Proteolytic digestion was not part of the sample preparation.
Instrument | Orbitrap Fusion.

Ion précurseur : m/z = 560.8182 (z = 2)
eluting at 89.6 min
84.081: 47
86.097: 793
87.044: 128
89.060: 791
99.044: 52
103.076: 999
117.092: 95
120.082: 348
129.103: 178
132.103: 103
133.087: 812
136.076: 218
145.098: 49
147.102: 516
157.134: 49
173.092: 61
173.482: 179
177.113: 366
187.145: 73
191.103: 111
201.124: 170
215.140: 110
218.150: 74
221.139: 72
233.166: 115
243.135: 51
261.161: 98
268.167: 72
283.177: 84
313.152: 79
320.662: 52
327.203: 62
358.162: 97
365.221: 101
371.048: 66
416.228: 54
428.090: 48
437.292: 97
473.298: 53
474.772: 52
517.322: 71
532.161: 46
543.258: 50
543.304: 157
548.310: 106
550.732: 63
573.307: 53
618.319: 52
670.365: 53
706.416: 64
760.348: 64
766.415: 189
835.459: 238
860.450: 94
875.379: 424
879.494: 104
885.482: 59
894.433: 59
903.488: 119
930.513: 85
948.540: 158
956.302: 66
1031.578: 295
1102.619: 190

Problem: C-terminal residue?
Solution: Alanine, i.e. A.

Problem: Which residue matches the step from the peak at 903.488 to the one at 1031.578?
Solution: The distance between the peaks is 128.090, which fits the residue mass of lysine (K), 128.095.

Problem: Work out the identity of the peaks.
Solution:
218.15 y2 +KA
365.22 y3 +F
706.42 y6 +DIL
835.46 y7 +E
948.54 y8 +I
474.77 y8(2+)
173.09 b2 +AT
903.49 b8
1031.58 b9 +K
201.12 y2-NH3
268.17 b3-H2O
885.48 b8-H2O
145.10 a2
358.16 internal IED
84.08 Imm-K-NH3
86.10 Imm-L/I
120.08 Imm-F

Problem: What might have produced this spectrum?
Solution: ATIEDILFKA [almost certain, 99%]

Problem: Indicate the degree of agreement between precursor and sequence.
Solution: The deviation from the calculated m/z of 560.8161 is +3.8 ppm.

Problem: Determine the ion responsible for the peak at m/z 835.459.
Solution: m/z 835.459 is labelled y7, which refers to the last 7 residues (EDILFKA), charge 1+.